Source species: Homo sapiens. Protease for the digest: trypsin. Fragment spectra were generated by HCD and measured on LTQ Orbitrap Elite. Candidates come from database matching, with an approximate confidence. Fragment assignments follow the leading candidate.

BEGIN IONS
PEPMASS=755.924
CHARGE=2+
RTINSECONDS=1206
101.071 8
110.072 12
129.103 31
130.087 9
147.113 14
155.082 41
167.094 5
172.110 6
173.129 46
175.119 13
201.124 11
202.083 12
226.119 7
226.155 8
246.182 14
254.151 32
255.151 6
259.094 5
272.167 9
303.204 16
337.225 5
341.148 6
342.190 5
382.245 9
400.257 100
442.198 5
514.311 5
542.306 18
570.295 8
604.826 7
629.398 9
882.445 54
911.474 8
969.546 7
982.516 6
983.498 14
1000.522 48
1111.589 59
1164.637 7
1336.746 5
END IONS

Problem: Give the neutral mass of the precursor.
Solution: It is 1509.833 Da, since (m/z − 1.00728) × 2 gives that value.

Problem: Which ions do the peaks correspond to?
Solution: y(1) +K = 147.113, y(2) +V = 246.182, y(3) +G = 303.204, y(4) +P = 400.257, y(6) +TK = 629.398, y(9) +PQD = 969.546, b(2) +SI = 201.124, b(5) +QGR = 542.306, b(8) +PQD = 882.445, b(9) +T = 983.498, b(10) +K = 1111.589, b(11)(2+) +P = 604.826, y(1)-H2O = 129.103, y(1)-NH3 = 130.087, y(4)-H2O = 382.245, a(2) = 173.129, a(5) = 514.311, int. PG = 155.082, int. PQ = 226.119, int. KP = 226.155, int. PGV = 254.151, int. PQD = 341.148, int. QGR = 342.190, int. PQDT = 442.198, int. PQDTK = 570.295, imm. Q = 101.071

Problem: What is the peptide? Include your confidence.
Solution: SIQGRPQDTKPGVK
Estimated confidence: 99%

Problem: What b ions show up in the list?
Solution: b2, b5, b8, b9, b10 and b11.

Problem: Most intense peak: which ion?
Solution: m/z 400.257 is y(4): the last 4 residues (PGVK), charge 1+.